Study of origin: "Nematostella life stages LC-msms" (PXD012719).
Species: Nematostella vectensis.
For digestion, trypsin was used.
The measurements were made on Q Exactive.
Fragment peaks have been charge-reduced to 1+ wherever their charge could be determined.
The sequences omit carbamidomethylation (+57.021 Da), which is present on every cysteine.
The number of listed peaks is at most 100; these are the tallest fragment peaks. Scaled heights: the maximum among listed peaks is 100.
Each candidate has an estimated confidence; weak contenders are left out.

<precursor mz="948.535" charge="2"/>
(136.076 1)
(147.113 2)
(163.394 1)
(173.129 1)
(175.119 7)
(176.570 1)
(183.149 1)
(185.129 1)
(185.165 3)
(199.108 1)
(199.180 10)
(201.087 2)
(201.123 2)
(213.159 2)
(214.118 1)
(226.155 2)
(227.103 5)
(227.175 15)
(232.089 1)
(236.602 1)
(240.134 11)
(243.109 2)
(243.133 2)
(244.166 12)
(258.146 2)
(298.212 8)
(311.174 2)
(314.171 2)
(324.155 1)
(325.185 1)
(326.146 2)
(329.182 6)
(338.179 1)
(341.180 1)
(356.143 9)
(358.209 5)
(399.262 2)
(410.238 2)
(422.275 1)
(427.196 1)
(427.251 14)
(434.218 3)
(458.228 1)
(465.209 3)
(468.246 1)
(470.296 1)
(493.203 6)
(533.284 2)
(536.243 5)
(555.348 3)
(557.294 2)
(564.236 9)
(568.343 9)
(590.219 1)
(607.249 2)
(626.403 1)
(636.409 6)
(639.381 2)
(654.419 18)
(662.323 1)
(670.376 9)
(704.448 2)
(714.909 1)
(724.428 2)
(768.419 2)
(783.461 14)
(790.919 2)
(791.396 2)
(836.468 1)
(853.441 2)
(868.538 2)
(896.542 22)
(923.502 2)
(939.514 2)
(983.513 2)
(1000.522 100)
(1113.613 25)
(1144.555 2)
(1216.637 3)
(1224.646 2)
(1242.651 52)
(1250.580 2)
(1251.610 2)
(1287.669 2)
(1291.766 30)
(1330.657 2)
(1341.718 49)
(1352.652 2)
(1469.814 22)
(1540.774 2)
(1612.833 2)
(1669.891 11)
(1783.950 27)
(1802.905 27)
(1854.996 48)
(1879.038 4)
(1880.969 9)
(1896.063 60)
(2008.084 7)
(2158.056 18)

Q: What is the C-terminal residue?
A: Arginine [R].

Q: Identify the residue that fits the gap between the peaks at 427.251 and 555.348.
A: The peaks are 128.097 apart, matching lysine (K) with residue mass 128.095.

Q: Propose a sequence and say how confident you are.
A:
#1 LIAEKVELPLQEVCVR 0.99

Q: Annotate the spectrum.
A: 175.119 y1; 434.218 y3; 533.284 y4; 662.323 y5; 1000.522 y8; 1113.613 y9; 1242.651 y10; 1341.718 y11; 1469.814 y12; 1669.891 y14; 227.175 b2; 298.212 b3; 427.251 b4; 555.348 b5; 654.419 b6; 783.461 b7; 896.542 b8; 1224.646 y10-18; 790.919 y13-18^2; 636.409 b6-18; 199.180 a2; 399.262 a4; 1896.063 p; 185.129 internal IA; 201.087 internal AE; 240.134 internal EK-18; 243.133 internal EL; 258.146 internal EK; 314.171 internal IAE; 329.182 internal AEK; 468.246 internal PLQE; 470.296 internal KVEL

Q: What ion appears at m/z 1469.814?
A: What appears at m/z 1469.814 is y12, namely the last 12 residues (KVELPLQEVCVR), charge 1+.

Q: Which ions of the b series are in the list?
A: b2, b3, b4, b5, b6, b7 and b8.

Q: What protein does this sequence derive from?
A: Aspartyl aminopeptidase (NEMVEDRAFT_v1g238321, A7RHL4), residues 389 to 404.